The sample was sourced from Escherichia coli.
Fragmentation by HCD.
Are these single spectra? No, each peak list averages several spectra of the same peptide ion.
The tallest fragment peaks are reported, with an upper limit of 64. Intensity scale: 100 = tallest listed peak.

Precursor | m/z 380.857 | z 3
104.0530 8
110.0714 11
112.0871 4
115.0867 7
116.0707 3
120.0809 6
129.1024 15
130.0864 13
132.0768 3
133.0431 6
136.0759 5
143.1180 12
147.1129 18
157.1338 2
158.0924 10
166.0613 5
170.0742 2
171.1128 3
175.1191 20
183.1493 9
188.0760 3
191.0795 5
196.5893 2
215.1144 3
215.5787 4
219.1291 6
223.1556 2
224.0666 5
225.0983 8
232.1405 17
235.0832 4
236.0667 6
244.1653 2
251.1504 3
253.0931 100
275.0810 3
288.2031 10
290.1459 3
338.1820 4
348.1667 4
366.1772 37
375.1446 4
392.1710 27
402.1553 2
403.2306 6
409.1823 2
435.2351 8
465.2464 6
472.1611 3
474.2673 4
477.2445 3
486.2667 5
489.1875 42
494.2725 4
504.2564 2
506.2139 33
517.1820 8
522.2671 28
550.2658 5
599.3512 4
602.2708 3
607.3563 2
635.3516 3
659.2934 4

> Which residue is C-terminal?
It is arginine (R).

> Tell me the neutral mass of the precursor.
1139.549 Da; that is (m/z − 1.00728) times 3.

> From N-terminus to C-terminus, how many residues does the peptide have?
It has 10 residues.

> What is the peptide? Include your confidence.
DHIVGLNC(cam)GR (very strong, 99%)

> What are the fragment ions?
{"175.12": "y1", "232.14": "y2", "392.17": "y3", "196.59": "y3²⁺", "506.21": "y4", "253.09": "b2", "366.18": "b3", "465.25": "b4", "522.27": "b5", "635.35": "b6", "158.09": "y1-NH3", "215.11": "y2-NH3", "375.14": "y3-NH3", "188.08": "y3-NH3²⁺", "489.19": "y4-NH3", "602.27": "y5-NH3", "659.29": "y6-NH3", "235.08": "b2-H2O", "348.17": "b3-H2O", "504.26": "b5-H2O", "225.10": "a2", "338.18": "a3", "494.27": "a5", "607.36": "a6", "143.12": "internal GL-CO", "171.11": "internal GL", "223.16": "internal HI-CO", "251.15": "internal HI", "275.08": "internal NC(cam)", "110.07": "H immonium", "112.09": "R-NH3 immonium", "133.04": "C(cam) immonium"}